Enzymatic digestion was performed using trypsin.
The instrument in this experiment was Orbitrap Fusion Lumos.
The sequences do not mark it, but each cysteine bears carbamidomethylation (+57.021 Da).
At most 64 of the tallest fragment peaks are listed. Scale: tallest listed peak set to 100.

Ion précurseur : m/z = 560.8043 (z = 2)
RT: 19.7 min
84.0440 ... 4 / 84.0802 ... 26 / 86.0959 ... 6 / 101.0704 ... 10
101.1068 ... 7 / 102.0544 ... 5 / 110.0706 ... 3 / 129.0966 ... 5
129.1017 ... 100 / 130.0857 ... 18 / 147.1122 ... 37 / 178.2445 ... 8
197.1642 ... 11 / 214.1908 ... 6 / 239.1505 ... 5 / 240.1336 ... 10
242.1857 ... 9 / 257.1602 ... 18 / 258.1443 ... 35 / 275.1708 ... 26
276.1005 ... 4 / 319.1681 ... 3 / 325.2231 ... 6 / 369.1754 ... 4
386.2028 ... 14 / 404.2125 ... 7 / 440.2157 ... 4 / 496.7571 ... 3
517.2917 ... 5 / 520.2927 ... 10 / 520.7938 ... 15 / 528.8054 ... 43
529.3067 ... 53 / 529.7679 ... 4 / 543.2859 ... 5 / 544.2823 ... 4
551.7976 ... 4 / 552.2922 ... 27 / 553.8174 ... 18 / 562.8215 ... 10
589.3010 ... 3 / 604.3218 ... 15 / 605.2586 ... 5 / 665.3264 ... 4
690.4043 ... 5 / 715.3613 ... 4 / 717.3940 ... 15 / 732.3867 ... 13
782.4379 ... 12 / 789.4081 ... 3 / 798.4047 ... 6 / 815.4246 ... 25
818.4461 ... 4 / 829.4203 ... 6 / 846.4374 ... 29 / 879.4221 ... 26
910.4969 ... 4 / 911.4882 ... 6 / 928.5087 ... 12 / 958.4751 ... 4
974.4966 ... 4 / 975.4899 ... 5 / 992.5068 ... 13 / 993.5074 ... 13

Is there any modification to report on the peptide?
Yes. The peptide carries the following: oxidation on M3.

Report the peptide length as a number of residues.
9 residues.

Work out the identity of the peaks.
mz,ion
147.1122,y1+ +K
275.1708,y2+ +Q
404.2125,y3+ +E
517.2917,y4+ +L
732.3867,y6+ +QS
879.4221,y7+ +M[Oxidation]
440.2157,y7++
992.5068,y8+ +I
496.7571,y8++
242.1857,b2+ +KI
717.3940,b6+
846.4374,b7+ +E
974.4966,b8+ +Q
129.1017,y1-H2O+
130.0857,y1-NH3+
257.1602,y2-H2O+
258.1443,y2-NH3+
386.2028,y3-H2O+
715.3613,y6-NH3+
815.4246,y7-CH4SO+
928.5087,y8-CH4SO+
325.2231,b3-CH4SO+
782.4379,b7-CH4SO+
910.4969,b8-CH4SO+
101.1068,a1+
214.1908,a2+
818.4461,a7+
528.8054,precursor-CH4SO++
551.7976,precursor-H2O++
552.2922,precursor-NH3++
276.1005,int(M[Oxidation]Q)
84.0440,Imm-E-H2O
84.0802,Imm-K-NH3
86.0959,Imm-L/I
101.0704,Imm-Q
102.0544,Imm-E
529.3067,precursor-CH4SO++ M+1
993.5074,y8+ M+1

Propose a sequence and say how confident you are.
KIM[Oxidation]QSLEQK, near certain, 99%

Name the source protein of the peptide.
Glutamate dehydrogenase (CUB97_03070, A0A2M8M818), residues 5 to 13; the same sequence is also encoded elsewhere (other genes: 3).

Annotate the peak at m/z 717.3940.
The signal at m/z 717.3940 is annotated b6+: the first 6 residues (KIMQSL), charge 1+.

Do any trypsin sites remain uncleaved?
missed=1; after K1.

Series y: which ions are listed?
y1, y2, y3, y4, y6, y7 and y8.